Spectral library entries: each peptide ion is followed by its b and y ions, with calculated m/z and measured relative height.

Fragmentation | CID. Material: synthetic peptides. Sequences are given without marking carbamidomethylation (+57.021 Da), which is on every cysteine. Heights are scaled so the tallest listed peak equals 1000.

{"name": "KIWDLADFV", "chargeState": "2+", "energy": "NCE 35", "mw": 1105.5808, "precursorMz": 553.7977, "mz_array": [242.186, 265.155, 272.150, 364.211, 380.182, 421.724, 428.266, 451.219, 495.258, 543.293, 564.303, 656.377, 679.330, 727.414, 842.441, 865.409, 978.493, 989.509], "intensity_array": [52, 404, 9, 11, 276, 63, 305, 256, 992, 109, 64, 510, 212, 732, 1000, 109, 2, 884], "label": ["b2", "y2", "b4 2+", "b6 2+", "y3", "b7 2+", "b3", "y4", "b8 2+", "b4", "y5", "b5", "y6", "b6", "b7", "y7", "y8", "b8"]}

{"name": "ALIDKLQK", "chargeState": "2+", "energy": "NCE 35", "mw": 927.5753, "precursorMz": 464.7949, "mz_array": [147.113, 185.128, 271.171, 275.171, 298.213, 316.192, 327.713, 372.734, 388.255, 391.742, 413.239, 429.276, 516.350, 541.334, 631.377, 654.419, 744.461, 782.477, 857.545], "intensity_array": [45, 242, 1, 24, 42, 7, 1, 957, 89, 5, 73, 243, 232, 25, 626, 61, 1000, 161, 10], "label": ["y1", "b2", "b5 2+", "y2", "b3", "y5 2+", "b6 2+", "y6 2+", "y3", "b7 2+", "b4", "y7 2+", "y4", "b5", "y5", "b6", "y6", "b7", "y7"]}

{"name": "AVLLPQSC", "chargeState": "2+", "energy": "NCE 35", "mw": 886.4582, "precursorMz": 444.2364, "mz_array": [171.113, 179.048, 266.081, 284.197, 394.139, 397.281, 491.192, 494.334, 604.276, 622.392, 709.424, 717.360, 816.428], "intensity_array": [188, 6, 6, 341, 48, 714, 1000, 4, 172, 7, 5, 457, 1], "label": ["b2", "y1", "y2", "b3", "y3", "b4", "y4", "b5", "y5", "b6", "b7", "y6", "y7"]}

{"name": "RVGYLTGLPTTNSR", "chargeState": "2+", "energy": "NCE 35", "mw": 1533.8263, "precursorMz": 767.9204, "mz_array": [256.177, 262.151, 313.198, 374.211, 376.194, 423.227, 476.262, 477.242, 479.279, 530.293, 578.289, 580.327, 589.346, 611.825, 637.349, 640.336, 675.342, 680.865, 690.393, 747.415, 788.426, 845.448, 860.499, 946.495, 957.552, 1058.599, 1059.579, 1159.647, 1222.643, 1273.690, 1279.664, 1360.722, 1378.733], "intensity_array": [14, 24, 16, 4, 24, 1, 106, 47, 2, 7, 49, 24, 108, 25, 15, 43, 349, 34, 125, 273, 55, 163, 1000, 217, 26, 156, 193, 112, 26, 106, 161, 135, 261], "label": ["b2", "y2", "b3", "b7 2+", "y3", "y8 2+", "b4", "y4", "b9 2+", "y10 2+", "y5", "b11 2+", "b5", "y11 2+", "b12 2+", "y12 2+", "y6", "b13 2+", "b6", "b7", "y7", "y8", "b8", "y9", "b9", "b10", "y10", "b11", "y11", "b12", "y12", "b13", "y13"]}